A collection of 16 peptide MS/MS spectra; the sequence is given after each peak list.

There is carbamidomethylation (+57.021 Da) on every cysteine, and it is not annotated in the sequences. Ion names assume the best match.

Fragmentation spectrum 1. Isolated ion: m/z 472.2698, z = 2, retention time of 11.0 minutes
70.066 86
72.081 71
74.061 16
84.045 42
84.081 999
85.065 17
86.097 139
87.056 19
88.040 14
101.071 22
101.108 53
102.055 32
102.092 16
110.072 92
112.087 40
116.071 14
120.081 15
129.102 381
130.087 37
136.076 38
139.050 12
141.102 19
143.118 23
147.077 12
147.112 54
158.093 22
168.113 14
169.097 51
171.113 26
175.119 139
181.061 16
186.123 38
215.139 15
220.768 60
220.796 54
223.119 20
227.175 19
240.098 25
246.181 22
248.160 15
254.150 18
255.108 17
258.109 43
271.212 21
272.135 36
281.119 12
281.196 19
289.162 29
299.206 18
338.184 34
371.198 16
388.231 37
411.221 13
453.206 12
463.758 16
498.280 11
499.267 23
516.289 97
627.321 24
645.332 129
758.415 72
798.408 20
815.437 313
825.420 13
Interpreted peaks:
immonium K-NH3 84.081
y7 815.437
immonium L/I 86.097
y1 175.119
y5 645.332
y4 516.289
y6 758.415
immonium V 72.081
a1 101.108
b2-NH3 169.097
immonium E-H2O 84.045
immonium R-NH3 112.087
b2 186.123
y3 388.231
y2-NH3 272.135
immonium E 102.055
y2 289.162
y5-H2O 627.321
y4-NH3 499.267
immonium Q 101.071
y1-NH3 158.093
a3 271.212
y7-NH3 798.408
b3-H2O 281.196
immonium N 87.056
b3 299.206
parent-NH3++ 463.758
b2-H2O 168.113
b4-NH3 411.221
y4-H2O 498.280
Sequences that fit:
  KGIEQVNR, probability 0.99
Formula: C39H70N14O13
Calculated monoisotopic mass: 942.5247 Da
Backbone bonds with an ion: 7 of 7

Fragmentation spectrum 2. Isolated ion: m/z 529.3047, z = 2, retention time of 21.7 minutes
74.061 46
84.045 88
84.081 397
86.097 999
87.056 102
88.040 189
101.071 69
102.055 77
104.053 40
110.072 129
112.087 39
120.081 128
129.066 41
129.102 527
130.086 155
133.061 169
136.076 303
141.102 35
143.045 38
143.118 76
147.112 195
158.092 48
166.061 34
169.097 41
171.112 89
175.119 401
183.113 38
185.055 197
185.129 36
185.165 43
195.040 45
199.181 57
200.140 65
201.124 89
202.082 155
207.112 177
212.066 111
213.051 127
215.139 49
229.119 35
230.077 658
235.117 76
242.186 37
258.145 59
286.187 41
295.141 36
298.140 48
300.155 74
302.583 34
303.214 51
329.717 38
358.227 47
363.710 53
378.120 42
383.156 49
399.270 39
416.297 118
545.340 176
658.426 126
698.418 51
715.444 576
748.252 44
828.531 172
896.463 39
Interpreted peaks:
immonium L/I 86.097
b2 230.077
y6 715.444
y1 175.119
immonium K-NH3 84.081
a1 88.040
y4 545.340
y7 828.531
a2 202.082
b2-NH3 213.051
y5 658.426
y3 416.297
b2-H2O 212.066
immonium N 87.056
int. LG 171.112
immonium E-H2O 84.045
immonium E 102.055
int. LG-CO 143.118
int. GLE 300.155
y2 303.214
y6-NH3 698.418
b4-NH3 383.156
y1-NH3 158.092
y6++ 358.227
y2-NH3 286.187
y3-NH3 399.270
immonium R-NH3 112.087
y5++ 329.717
int. LK 242.186
Sequences that fit:
  DNLGLELKR, probability 0.99
Formula: C45H80N14O15
Calculated monoisotopic mass: 1056.5928 Da
Backbone bonds with an ion: 7 of 8

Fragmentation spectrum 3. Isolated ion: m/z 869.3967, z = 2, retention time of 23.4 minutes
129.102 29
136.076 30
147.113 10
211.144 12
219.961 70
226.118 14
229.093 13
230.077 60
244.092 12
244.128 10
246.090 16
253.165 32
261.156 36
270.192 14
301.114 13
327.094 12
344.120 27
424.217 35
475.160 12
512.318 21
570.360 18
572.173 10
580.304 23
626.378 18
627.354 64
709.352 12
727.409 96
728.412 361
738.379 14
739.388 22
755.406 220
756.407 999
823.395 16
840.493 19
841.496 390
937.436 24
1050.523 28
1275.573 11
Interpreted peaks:
b2 230.077
y2 261.156
y3 424.217
immonium Y 136.076
y1-H2O 129.102
y9 1050.523
b3 344.120
y8 937.436
y5 580.304
y7 823.395
b4 475.160
y6 709.352
b3-NH3 327.094
y2-NH3 244.128
y1 147.113
b5-NH3 572.173
Sequences that fit:
  NDNMNVINNEGVYNK, probability 0.90
Formula: C71H112N22O27S
Calculated monoisotopic mass: 1736.7788 Da
Backbone bonds with an ion: 11 of 14

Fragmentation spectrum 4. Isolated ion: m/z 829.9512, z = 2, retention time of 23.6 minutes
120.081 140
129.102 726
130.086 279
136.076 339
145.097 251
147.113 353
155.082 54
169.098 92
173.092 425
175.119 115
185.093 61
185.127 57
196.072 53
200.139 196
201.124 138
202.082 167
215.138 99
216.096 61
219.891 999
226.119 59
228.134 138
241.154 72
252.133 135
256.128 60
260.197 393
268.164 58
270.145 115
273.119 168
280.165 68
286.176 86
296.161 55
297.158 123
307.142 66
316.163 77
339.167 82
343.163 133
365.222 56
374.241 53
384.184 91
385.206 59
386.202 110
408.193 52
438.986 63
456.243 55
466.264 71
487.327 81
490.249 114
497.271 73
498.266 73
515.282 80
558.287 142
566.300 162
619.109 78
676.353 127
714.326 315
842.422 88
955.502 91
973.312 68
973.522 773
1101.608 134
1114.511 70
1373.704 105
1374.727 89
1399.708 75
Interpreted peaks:
y9 973.522
y1-H2O 129.102
b2 173.092
y2 260.197
y1 147.113
y1-NH3 130.086
a2 145.097
int. SNA 273.119
b6 558.287
y10 1101.608
y6 676.353
y4 490.249
int. AISN 386.202
y9-H2O 955.502
b3 286.176
b14 1399.708
int. PSLS 385.206
b3-H2O 268.164
b2-H2O 155.082
Sequences that fit:
  TAISNAKPSLSVDDIK, probability 0.99
Formula: C71H123N19O26
Calculated monoisotopic mass: 1657.8887 Da
Backbone bonds with an ion: 8 of 15

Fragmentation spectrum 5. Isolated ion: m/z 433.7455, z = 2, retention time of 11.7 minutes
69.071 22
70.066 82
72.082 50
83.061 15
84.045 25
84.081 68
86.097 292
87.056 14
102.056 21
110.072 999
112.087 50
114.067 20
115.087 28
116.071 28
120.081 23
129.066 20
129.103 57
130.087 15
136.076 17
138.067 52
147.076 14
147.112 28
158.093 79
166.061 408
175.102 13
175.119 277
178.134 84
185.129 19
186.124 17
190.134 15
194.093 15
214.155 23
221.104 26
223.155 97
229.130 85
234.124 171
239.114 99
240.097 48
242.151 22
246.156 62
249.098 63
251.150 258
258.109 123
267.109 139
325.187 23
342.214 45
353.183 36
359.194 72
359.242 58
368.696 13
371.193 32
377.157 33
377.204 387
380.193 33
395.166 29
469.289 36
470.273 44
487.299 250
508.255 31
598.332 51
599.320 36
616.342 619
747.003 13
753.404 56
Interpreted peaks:
immonium H 110.072
y5 616.342
y6++ 377.204
immonium L/I 86.097
y1 175.119
b2 251.150
y4 487.299
int. HE 267.109
int. EQ 258.109
int. HE-CO 239.114
a2 223.155
y2-NH3 229.130
y1-NH3 158.093
int. HE-H2O 249.098
y2 246.156
y3 359.242
y6 753.404
y5-H2O 598.332
immonium R-NH3 112.087
int. EQ-H2O 240.097
y3-NH3 342.214
y4-NH3 470.273
y4-H2O 469.289
y5-NH3 599.320
int. EQI-H2O 353.183
int. HEQ-H2O 377.157
b3 380.193
int. EQI 371.193
b4 508.255
int. HEQ 395.166
immonium E-H2O 84.045
int. QI-CO 214.155
int. QI 242.151
immonium E 102.056
int. IA 185.129
Sequences that fit:
  IHEQIAR, probability 0.99
Formula: C37H63N13O11
Calculated monoisotopic mass: 865.4770 Da
Backbone bonds with an ion: 6 of 6

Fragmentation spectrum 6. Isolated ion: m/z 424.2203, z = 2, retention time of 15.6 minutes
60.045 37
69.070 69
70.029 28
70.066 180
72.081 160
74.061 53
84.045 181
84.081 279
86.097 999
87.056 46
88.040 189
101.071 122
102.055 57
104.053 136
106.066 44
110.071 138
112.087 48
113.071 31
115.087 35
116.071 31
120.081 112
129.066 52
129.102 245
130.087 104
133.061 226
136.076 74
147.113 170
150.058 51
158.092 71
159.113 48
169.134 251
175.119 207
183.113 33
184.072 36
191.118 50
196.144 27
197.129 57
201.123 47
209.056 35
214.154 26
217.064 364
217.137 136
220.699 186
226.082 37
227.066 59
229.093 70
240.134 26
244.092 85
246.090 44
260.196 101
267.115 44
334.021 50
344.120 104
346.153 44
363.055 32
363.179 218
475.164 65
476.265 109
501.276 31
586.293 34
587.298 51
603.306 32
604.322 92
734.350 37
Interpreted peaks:
immonium L/I 86.097
immonium K-NH3 84.081
y1-H2O 129.102
immonium D 88.040
y1 147.113
a2 217.137
immonium M 104.053
y1-NH3 130.087
int. NND 344.120
y2 260.196
int. MNND 475.164
immonium N 87.056
y6 734.350
y5-NH3 586.293
y5 603.306
Sequences that fit:
  IMNNDLK, probability 0.95
Formula: C35H62N10O12S
Calculated monoisotopic mass: 846.4269 Da
Backbone bonds with an ion: 4 of 6

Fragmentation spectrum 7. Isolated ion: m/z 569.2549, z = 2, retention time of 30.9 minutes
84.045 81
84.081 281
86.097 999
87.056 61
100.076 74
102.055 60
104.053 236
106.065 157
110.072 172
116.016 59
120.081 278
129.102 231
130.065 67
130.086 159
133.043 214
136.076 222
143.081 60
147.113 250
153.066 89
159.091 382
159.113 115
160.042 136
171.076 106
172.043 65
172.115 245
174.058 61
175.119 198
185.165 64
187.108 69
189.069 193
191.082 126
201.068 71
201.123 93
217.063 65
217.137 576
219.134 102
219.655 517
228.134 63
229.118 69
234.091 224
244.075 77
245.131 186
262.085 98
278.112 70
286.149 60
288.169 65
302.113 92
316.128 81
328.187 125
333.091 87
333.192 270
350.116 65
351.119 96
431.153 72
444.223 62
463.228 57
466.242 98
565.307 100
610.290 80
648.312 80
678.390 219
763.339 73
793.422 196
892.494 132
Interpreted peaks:
immonium L/I 86.097
immonium W 159.091
immonium K-NH3 84.081
y2 333.192
y1 147.113
y1-H2O 129.102
a2 234.091
a1 133.043
y1-NH3 130.086
b2 262.085
immonium E-H2O 84.045
y4 648.312
b2-H2O 244.075
y5 763.339
int. DWE 431.153
y3-H2O 444.223
immonium E 102.055
Sequences that fit:
  CTLDWEWK, probability 0.99
Formula: C52H72N12O15S
Calculated monoisotopic mass: 1136.4961 Da
Backbone bonds with an ion: 5 of 7

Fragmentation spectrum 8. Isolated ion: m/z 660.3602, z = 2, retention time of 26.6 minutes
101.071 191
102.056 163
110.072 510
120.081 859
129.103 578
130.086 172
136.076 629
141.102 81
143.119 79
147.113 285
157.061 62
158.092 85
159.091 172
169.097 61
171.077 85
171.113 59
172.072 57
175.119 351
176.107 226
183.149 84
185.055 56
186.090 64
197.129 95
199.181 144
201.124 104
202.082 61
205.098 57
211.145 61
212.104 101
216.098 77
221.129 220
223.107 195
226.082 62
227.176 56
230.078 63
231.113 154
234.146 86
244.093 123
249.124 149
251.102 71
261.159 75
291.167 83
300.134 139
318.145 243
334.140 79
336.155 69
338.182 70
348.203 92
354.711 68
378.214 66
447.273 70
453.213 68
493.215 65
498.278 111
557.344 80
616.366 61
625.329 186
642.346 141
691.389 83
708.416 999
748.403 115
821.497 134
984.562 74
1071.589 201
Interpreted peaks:
y6 708.416
immonium F 120.081
immonium Y 136.076
immonium H 110.072
y1 175.119
b3-H2O 318.145
a2 221.129
y9 1071.589
int. SY-CO 223.107
b2-H2O 231.113
b2 249.124
y7 821.497
y4 498.278
int. PIH 348.203
y1-NH3 158.092
int. IP-CO 183.149
y6-NH3 691.389
y8 984.562
int. SY 251.102
int. PIHV 447.273
b3 336.155
y6++ 354.711
int. IP 211.145
Sequences that fit:
  FTSYIPIHVSR, probability 0.99
Formula: C62H94N16O16
Calculated monoisotopic mass: 1318.7034 Da
Backbone bonds with an ion: 6 of 10

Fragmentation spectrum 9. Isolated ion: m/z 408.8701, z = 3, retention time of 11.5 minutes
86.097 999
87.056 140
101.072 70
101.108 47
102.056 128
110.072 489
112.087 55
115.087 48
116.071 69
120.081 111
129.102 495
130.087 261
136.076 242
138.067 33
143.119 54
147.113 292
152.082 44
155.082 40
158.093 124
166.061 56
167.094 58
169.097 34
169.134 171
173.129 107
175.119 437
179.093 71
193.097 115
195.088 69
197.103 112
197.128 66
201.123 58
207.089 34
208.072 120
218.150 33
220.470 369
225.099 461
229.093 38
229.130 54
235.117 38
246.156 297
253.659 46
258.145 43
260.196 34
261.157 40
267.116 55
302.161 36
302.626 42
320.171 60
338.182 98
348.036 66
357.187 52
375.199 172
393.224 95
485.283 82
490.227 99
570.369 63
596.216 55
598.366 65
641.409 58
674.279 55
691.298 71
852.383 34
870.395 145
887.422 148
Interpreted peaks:
immonium L/I 86.097
immonium H 110.072
int. SH 225.099
y1 175.119
y2 246.156
y3 375.199
int. PV-CO 169.134
y8 887.422
y8-NH3 870.395
immonium N 87.056
immonium E 102.056
y1-NH3 158.093
int. SH-CO 197.103
a2 173.129
y4 490.227
b3 338.182
y6 691.298
int. PV 197.128
b3-H2O 320.171
b2 201.123
immonium R-NH3 112.087
y6-NH3 674.279
y2-NH3 229.130
y3-H2O 357.187
int. HP 235.117
int. SH-H2O 207.089
Sequences that fit:
  ISHPVSNDEAR, probability 0.99
Formula: C50H81N17O19
Calculated monoisotopic mass: 1223.5895 Da
Backbone bonds with an ion: 7 of 10

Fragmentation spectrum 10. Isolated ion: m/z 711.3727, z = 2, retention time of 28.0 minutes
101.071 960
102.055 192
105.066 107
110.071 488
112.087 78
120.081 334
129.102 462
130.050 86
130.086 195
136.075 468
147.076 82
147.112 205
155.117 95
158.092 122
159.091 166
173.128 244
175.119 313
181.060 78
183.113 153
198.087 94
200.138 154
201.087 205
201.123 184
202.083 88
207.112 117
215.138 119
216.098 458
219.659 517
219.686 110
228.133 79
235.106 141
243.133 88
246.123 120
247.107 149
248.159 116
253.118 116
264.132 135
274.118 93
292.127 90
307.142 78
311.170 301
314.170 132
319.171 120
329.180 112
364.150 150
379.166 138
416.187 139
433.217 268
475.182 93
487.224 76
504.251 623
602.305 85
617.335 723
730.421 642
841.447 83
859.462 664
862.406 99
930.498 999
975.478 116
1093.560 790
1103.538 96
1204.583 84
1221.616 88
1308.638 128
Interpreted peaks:
y9 930.498
immonium Q 101.071
y10 1093.560
y6 617.335
y8 859.462
y7 730.421
y5 504.251
immonium Y 136.075
int. SQ 216.098
y1 175.119
b3-H2O 311.170
y4 433.217
a2 173.128
int. AE 201.087
immonium E 102.055
b2 201.123
b2-H2O 183.113
int. YAE 364.150
int. YA 235.106
y4-NH3 416.187
int. QY-CO 264.132
int. AEL 314.170
y12 1308.638
y1-NH3 158.092
y3 319.171
int. EL-CO 215.138
int. YA-CO 207.112
b3 329.180
int. SQ-H2O 198.087
int. QY 292.127
int. NS 202.083
y11 1221.616
int. EL 243.133
y11-H2O++ 602.305
y11-NH3 1204.583
y8-H2O 841.447
immonium R-NH3 112.087
y5-NH3 487.224
Sequences that fit:
  ISQYAELLANSGR, probability 0.99
Formula: C61H100N18O21
Calculated monoisotopic mass: 1420.7310 Da
Backbone bonds with an ion: 11 of 12

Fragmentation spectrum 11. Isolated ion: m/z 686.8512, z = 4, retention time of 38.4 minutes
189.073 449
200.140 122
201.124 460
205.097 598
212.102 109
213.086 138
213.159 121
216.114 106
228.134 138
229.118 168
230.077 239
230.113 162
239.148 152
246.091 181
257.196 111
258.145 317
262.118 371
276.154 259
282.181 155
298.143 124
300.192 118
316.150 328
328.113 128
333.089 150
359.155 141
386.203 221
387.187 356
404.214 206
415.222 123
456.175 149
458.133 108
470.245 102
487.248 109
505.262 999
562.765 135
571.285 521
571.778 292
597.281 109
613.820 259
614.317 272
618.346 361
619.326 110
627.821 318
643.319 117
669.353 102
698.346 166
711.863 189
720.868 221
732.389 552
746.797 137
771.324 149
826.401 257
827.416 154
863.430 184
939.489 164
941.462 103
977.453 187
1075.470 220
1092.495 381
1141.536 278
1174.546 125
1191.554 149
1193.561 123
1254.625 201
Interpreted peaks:
y4 505.262
y6 732.389
b10++ 571.285
int. IS 201.124
y9 1092.495
y5 618.346
y3-NH3 387.187
int. ISD 316.150
b11++ 627.821
y2-H2O 258.145
b10 1141.536
y2 276.154
b7 826.401
int. DN 230.077
b13++ 720.868
y3-H2O 386.203
y9-NH3 1075.470
y3 404.214
b11 1254.625
b13-H2O++ 711.863
y8 977.453
y7 863.430
int. NM 246.091
int. DL 229.118
b6 698.346
b8 939.489
int. TQ 230.113
int. LVS-H2O 282.181
y10 1191.554
int. PDDQ 456.175
int. TQE 359.155
int. PD 213.086
int. NI 228.134
b10-NH3++ 562.765
int. PDD 328.113
y10-NH3 1174.546
int. NI-CO 200.140
int. LV 213.159
int. LVS 300.192
b2 257.196
int. NP 212.102
y4-H2O 487.248
b8++ 470.245
Sequences that fit:
  KKNPDDQISDLVSLVDNMNITQEK, probability 0.99
Formula: C115H194N32O43S
Calculated monoisotopic mass: 2743.3698 Da
Backbone bonds with an ion: 16 of 23

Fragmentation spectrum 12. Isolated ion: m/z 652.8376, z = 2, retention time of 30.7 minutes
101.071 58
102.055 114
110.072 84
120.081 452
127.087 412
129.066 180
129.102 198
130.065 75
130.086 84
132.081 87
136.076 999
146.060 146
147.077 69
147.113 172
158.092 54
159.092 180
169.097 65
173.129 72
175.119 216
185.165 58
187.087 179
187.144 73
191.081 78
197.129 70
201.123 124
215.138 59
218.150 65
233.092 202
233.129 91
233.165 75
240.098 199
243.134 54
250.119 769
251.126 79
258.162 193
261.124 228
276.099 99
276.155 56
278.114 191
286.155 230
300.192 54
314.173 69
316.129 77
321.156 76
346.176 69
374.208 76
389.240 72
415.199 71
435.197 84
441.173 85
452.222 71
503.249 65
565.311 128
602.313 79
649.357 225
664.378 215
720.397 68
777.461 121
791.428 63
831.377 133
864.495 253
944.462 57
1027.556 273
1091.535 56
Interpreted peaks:
immonium Y 136.076
a2 250.119
y8 1027.556
y7 864.495
y1 175.119
y5 664.378
b2 278.114
y4 565.311
y6 777.461
b3 441.173
y3-NH3 435.197
y2-NH3 321.156
y6++ 389.240
y3 452.222
int. SIV 300.192
y1-NH3 158.092
Sequences that fit:
  NYYSIVINYR, probability 0.99
Formula: C61H89N15O17
Calculated monoisotopic mass: 1303.6561 Da
Backbone bonds with an ion: 7 of 9

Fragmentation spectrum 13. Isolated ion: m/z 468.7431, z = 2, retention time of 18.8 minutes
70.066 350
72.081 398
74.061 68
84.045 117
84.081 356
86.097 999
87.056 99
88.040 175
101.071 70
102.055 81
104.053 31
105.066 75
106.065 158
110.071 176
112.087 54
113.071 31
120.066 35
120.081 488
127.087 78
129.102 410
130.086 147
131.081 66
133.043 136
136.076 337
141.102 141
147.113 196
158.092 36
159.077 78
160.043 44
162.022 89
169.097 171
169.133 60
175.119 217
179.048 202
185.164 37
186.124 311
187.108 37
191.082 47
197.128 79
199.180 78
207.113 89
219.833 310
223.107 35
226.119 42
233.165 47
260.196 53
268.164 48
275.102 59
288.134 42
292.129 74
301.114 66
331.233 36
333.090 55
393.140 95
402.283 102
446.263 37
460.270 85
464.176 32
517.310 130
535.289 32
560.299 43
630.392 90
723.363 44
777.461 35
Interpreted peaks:
immonium L/I 86.097
y1-H2O 129.102
immonium V 72.081
immonium K-NH3 84.081
immonium Y 136.076
a2 186.124
y1 147.113
immonium D 88.040
y1-NH3 130.086
a1 87.056
int. YND 393.140
int. NDA 301.114
y2 260.196
y6 723.363
y5 560.299
y4 446.263
y3 331.233
int. YNDA 464.176
Sequences that fit:
  NVYNDALK, probability 0.99
Formula: C41H65N11O14
Calculated monoisotopic mass: 935.4712 Da
Backbone bonds with an ion: 6 of 7

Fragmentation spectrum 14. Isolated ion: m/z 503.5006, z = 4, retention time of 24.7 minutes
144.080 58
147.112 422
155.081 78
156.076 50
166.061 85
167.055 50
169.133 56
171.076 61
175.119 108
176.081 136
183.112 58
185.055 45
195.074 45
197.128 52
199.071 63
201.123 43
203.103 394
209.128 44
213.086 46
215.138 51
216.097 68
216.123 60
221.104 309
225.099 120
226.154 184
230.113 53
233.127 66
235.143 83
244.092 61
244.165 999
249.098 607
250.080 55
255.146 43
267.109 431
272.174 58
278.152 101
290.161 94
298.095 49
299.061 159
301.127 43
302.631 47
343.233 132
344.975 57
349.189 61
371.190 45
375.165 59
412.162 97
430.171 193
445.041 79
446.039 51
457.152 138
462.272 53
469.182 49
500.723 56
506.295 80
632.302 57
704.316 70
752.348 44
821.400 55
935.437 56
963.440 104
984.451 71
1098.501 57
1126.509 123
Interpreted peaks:
y2 244.165
b2-H2O 249.098
b2 267.109
y1 147.112
b3 430.171
y2-H2O 226.154
y3 343.233
b3-H2O 412.162
y4 506.295
int. PYN 375.165
int. VP-CO 169.133
b8-H2O++ 500.723
int. VP 197.128
b4-H2O 469.182
int. HY 301.127
Sequences that fit:
  EHYGNFNRPYNIYVPK, probability 0.90
Formula: C94H131N25O25
Calculated monoisotopic mass: 2009.9748 Da
Backbone bonds with an ion: 6 of 15

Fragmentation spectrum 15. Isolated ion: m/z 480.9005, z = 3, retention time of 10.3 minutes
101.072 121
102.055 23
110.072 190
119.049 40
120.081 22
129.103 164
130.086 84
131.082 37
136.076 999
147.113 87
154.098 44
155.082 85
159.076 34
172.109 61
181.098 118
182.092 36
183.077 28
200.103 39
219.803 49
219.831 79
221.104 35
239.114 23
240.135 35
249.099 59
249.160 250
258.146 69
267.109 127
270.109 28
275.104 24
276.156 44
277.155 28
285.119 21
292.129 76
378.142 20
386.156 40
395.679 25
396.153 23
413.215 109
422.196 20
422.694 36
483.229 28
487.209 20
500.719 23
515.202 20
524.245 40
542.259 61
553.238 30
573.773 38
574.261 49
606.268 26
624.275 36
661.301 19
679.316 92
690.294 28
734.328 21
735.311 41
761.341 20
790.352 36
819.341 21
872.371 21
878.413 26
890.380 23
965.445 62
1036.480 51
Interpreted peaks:
immonium Y 136.076
a2 249.160
immonium H 110.072
y1-H2O 129.103
int. HE 267.109
immonium Q 101.072
y3 413.215
y5 679.316
y1 147.113
y1-NH3 130.086
int. YQ 292.129
y2-H2O 258.146
y8 965.445
int. QA-CO 172.109
y4 542.259
int. HE-H2O 249.099
y9 1036.480
y2 276.156
y4-H2O 524.245
int. QA 200.103
y10-H2O++ 573.773
int. AS-CO 131.082
y6-NH3 790.352
int. AS 159.076
y8++ 483.229
b2 277.155
y7 878.413
y6-NH3++ 395.679
int. HE-CO 239.114
immonium E 102.055
int. EHE 396.153
int. EHE-H2O 378.142
y5-H2O 661.301
Sequences that fit:
  LYQASAQHEHEK, probability 0.99
Formula: C62H93N19O21
Calculated monoisotopic mass: 1439.6793 Da
Backbone bonds with an ion: 9 of 11

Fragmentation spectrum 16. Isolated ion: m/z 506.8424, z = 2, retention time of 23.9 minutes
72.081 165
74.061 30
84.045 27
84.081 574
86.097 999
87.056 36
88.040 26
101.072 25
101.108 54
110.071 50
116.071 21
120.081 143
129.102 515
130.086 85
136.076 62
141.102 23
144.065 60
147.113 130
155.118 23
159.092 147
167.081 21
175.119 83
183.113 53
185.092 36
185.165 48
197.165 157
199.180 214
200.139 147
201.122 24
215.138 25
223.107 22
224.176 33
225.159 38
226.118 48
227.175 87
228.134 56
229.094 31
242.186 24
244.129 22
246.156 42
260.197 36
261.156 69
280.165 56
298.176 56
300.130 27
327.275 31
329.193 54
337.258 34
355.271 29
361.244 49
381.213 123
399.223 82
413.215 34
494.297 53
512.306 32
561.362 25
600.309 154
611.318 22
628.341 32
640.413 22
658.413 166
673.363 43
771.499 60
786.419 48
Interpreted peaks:
immonium L/I 86.097
immonium K-NH3 84.081
y1-H2O 129.102
y6 658.413
y1 147.113
y1-NH3 130.086
int. PSLT 399.223
y7 771.499
int. IPS 298.176
int. IPS-H2O 280.165
a1 101.108
y3 361.244
b2-NH3 225.159
y2 260.197
b3-H2O 337.258
b2-H2O 224.176
int. PSLTI 512.306
a3 327.275
immonium T 74.061
b3 355.271
y5 561.362
b2 242.186
Sequences that fit:
  KIIPSLTIK, probability 0.99
Formula: C48H89N11O12
Calculated monoisotopic mass: 1011.6692 Da
Backbone bonds with an ion: 6 of 8

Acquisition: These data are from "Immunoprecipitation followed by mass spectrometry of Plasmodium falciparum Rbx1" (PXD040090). The sample was taken from Plasmodium falciparum 3D7. Experimental condition: genotype: episomal PfRbx1-myc expression; treatment: Myc-Trap immunoprecipitation; extract: anti-Myc immunoprecipitate eluate. Proteolysis: trypsin. Instrument: Q Exactive HF, HCD.